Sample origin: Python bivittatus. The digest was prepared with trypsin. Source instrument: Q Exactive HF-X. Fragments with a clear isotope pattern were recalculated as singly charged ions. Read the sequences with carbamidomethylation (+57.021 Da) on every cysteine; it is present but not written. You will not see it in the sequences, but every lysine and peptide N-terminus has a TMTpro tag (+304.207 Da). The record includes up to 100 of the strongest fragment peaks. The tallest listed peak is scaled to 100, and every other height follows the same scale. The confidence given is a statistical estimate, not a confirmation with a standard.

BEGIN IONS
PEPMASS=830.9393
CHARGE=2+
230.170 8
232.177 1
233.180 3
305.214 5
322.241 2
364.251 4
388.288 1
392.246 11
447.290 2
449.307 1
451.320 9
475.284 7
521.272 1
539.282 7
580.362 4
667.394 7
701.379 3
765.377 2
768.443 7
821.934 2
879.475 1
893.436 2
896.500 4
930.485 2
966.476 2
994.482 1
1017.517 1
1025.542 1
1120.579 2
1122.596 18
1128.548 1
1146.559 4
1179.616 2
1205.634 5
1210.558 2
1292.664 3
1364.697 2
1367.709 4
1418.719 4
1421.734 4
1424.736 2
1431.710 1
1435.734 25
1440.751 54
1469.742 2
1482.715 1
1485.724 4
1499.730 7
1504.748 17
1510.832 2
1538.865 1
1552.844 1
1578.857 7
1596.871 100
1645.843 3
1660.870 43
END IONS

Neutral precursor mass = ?
Taking the proton mass 1.00728 off the m/z and then multiplying by 2 gives 1659.864 Da.

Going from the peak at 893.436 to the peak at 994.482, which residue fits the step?
The residue mass of threonine (T) is 101.048, which matches the gap of 101.046.

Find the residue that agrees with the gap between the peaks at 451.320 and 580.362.
Observed 129.042, residue mass 129.043, matched to glutamate (E).

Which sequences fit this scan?
1. SM[Oxidation]PEQTSEK (prob. 0.99)

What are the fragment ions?
305.21,tag ion
364.25,a1
392.25,b1
451.32,y1
475.28,b2-CH4SO
521.27,b2-H2O
539.28,b2
580.36,y2
667.39,y3
701.38,b4-CH4SO
765.38,b4
768.44,y4
821.93,parent-H2O^2
879.48,y5-NH3
893.44,b5
896.50,y5
930.49,b6-CH4SO
994.48,b6
1017.52,b7-CH4SO
1025.54,y6
1122.60,y7
1146.56,b8-CH4SO
1205.63,y8-CH4SO
1210.56,b8
1660.87,parent